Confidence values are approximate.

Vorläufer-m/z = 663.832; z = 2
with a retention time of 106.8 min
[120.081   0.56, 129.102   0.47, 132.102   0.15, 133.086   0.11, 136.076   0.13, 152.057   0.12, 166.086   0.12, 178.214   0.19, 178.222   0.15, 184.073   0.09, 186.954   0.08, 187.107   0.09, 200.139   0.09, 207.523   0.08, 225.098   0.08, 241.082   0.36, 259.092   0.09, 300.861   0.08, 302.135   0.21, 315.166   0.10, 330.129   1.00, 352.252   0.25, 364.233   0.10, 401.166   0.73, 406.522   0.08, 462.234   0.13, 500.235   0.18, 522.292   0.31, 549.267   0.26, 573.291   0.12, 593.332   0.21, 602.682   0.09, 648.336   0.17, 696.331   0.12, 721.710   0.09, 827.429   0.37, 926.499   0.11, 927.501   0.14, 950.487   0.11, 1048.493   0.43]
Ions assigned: b3 (330.129), b4 (401.166), immonium F (120.081), b10 (1048.493), y7 (827.429), b2-H2O (241.082), y4 (522.292), y5 (593.332), a3 (302.135), b5 (500.235), y1 (132.102), internal FAKD (462.234), y8 (926.499), internal AKD (315.166), b2 (259.092), internal AK (200.139), internal VS (187.107)
Leading candidate: (+42.01)-TDAAVSFAKDFL
Estimated probability: 0.99
Other contenders: none close
PTMs: acetylation on the N-terminus; Matched intensity: 61%; Cleavages seen: 8 of 11; Organism: Homo sapiens; Order not fixed by the main ion series: T1-D2, S6-F7, K9-D10

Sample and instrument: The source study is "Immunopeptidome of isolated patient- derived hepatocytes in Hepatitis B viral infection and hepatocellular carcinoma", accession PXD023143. Sample species: Homo sapiens. Conditions of this sample: extract: HLA-I bound peptides (immunoprecipitation). These are peptides measured without any protease digest. Acquired on Orbitrap Fusion Lumos with HCD.